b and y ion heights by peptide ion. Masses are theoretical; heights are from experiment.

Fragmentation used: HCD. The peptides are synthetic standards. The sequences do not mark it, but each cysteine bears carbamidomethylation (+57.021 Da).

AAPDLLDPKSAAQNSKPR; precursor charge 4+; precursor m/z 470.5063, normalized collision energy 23
> [143.081, 70] "b(2)"
> [395.223, 1000] "y(11)+++"
> [471.260, 10] "y(13)+++"
> [479.757, 70] "y(9)++"
> [508.955, 30] "y(14)+++"
> [543.804, 10] "y(10)++"
> [547.297, 50] "y(15)+++"
> [579.648, 640] "y(16)+++"
> [592.331, 90] "y(11)++"
> [603.327, 10] "y(17)+++"
> [649.844, 20] "y(12)++"
> [706.386, 20] "y(13)++"
> [762.928, 20] "y(14)++"
> [820.442, 20] "y(15)++"

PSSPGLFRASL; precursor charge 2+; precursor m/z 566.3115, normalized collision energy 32
> [132.102, 30] "y(1)"
> [185.092, 280] "b(2)"
> [219.134, 20] "y(2)"
> [272.124, 180] "b(3)"
> [421.730, 10] "b(8)++"
> [430.753, 400] "y(8)++"
> [446.272, 40] "y(4)"
> [457.248, 10] "b(9)++"
> [474.269, 130] "y(9)++"
> [500.764, 20] "b(10)++"
> [539.282, 10] "b(6)"
> [593.341, 160] "y(5)"
> [706.425, 120] "y(6)"
> [763.446, 260] "y(7)"
> [860.499, 1000] "y(8)"
> [947.531, 440] "y(9)"
> [1034.563, 460] "y(10)"

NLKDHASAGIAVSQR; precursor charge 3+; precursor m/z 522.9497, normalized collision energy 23
> [228.134, 120] "b(2)"
> [280.661, 20] "y(5)++"
> [303.178, 40] "y(2)"
> [304.661, 90] "b(5)++"
> [337.203, 40] "y(6)++"
> [340.180, 170] "b(6)++"
> [383.696, 300] "b(7)++"
> [390.210, 310] "y(3)"
> [401.233, 20] "y(8)++"
> [419.214, 210] "b(8)++"
> [444.749, 10] "y(9)++"
> [447.725, 440] "b(9)++"
> [480.267, 20] "y(10)++"
> [489.278, 560] "y(4)"
> [504.267, 580] "b(10)++"
> [539.786, 430] "b(11)++"
> [548.797, 40] "y(11)++"
> [560.315, 1000] "y(5)"
> [589.320, 120] "b(12)++"
> [606.310, 50] "y(12)++"
> [608.315, 90] "b(5)"
> [632.836, 30] "b(13)++"
> [670.357, 230] "y(13)++"
> [673.399, 130] "y(6)"
> [679.352, 50] "b(6)"
> [726.900, 20] "y(14)++"
> [730.421, 360] "y(7)"
> [766.384, 10] "b(7)"
> [801.458, 180] "y(8)"
> [837.421, 20] "b(8)"
> [888.490, 150] "y(9)"
> [894.443, 110] "b(9)"
> [1007.527, 50] "b(10)"

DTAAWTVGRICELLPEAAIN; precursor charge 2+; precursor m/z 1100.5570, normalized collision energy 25
> [133.061, 40] "y(1)"
> [246.145, 100] "y(2)"
> [317.182, 30] "y(3)"
> [359.156, 40] "b(4)"
> [388.219, 50] "y(4)"
> [545.235, 30] "b(5)"
> [614.314, 1000] "y(6)"
> [680.819, 100] "b(12)++"
> [727.398, 170] "y(7)"
> [737.361, 260] "b(13)++"
> [745.352, 20] "b(7)"
> [793.903, 200] "b(14)++"
> [802.373, 10] "b(8)"
> [840.483, 20] "y(8)"
> [842.430, 20] "b(15)++"
> [906.951, 30] "b(16)++"
> [942.470, 170] "b(17)++"
> [958.474, 40] "b(9)"
> [969.525, 30] "y(9)"
> [977.988, 230] "b(18)++"
> [1034.530, 30] "b(19)++"
> [1071.558, 90] "b(10)"
> [1231.589, 40] "b(11)"
> [1360.631, 30] "b(12)"
> [1455.762, 30] "y(13)"
> [1473.715, 90] "b(13)"
> [1586.800, 230] "b(14)"

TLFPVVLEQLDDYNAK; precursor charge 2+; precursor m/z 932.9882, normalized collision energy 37
> [147.113, 93] "y(1)"
> [215.139, 1000] "b(2)"
> [218.150, 163] "y(2)"
> [332.193, 291] "y(3)"
> [362.207, 93] "b(3)"
> [459.260, 47] "b(4)"
> [495.256, 384] "y(4)"
> [558.329, 12] "b(5)"
> [610.283, 291] "y(5)"
> [657.397, 12] "b(6)"
> [725.310, 256] "y(6)"
> [838.394, 198] "y(7)"
> [966.453, 93] "y(8)"
> [1095.495, 198] "y(9)"
> [1208.579, 198] "y(10)"
> [1307.648, 140] "y(11)"
> [1406.716, 47] "y(12)"
> [1503.769, 58] "y(13)"